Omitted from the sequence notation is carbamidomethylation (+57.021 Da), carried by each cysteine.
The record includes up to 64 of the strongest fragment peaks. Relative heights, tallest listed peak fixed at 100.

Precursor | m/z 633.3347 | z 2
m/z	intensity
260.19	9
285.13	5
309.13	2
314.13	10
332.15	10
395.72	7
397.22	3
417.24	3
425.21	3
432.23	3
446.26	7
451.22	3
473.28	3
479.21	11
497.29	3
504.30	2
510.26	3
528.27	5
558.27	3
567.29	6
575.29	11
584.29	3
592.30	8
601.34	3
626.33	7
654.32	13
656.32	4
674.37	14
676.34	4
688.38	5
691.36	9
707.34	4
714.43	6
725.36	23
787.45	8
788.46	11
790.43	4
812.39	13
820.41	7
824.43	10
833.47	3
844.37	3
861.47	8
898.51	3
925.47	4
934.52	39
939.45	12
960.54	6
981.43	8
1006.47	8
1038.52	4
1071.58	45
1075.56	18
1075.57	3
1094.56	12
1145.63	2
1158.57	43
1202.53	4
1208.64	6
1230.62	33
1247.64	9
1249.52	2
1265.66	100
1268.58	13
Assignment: GHHFIVEADIK
Posterior probability: 0.99
Not ruled out: n/a
PTMs: none
Chemical formula: C58H88N16O16
Calculated monoisotopic mass: 1264.6564 Da
Precursor mass error: -1.2 ppm
Intensity explained: 45%
Bond coverage: 8 of 10
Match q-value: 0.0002
From protein: SKA complex subunit 1 (Ska1, Q9CPV1)
Protein positions: 206-216
Neutral mass: 1264.655 Da
Stretches of unproven order: A8-D9, I10-K11
Annotation: 260.19 y(2), 446.26 y(4), 674.37 y(6), 787.45 y(7), 934.52 y(8), 1071.58 y(9), 1208.64 y(10), 332.15 b(3), 479.21 b(4), 592.30 b(5), 691.36 b(6), 820.41 b(7), 1006.47 b(9), 314.13 b(3)-H2O, 451.22 a(4), 1265.66 parent

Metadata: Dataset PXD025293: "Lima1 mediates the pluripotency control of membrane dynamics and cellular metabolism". Species: Mus musculus. Experimental condition: treatment: proximity-dependent biotinylation of Lima1 interactors; extract: anti-biotin antibody enrichment of biotinylated peptides. Digest: trypsin. The measurements were made on timsTOF Pro. Where isotope peaks gave a fragment's charge, it was converted to its singly charged m/z.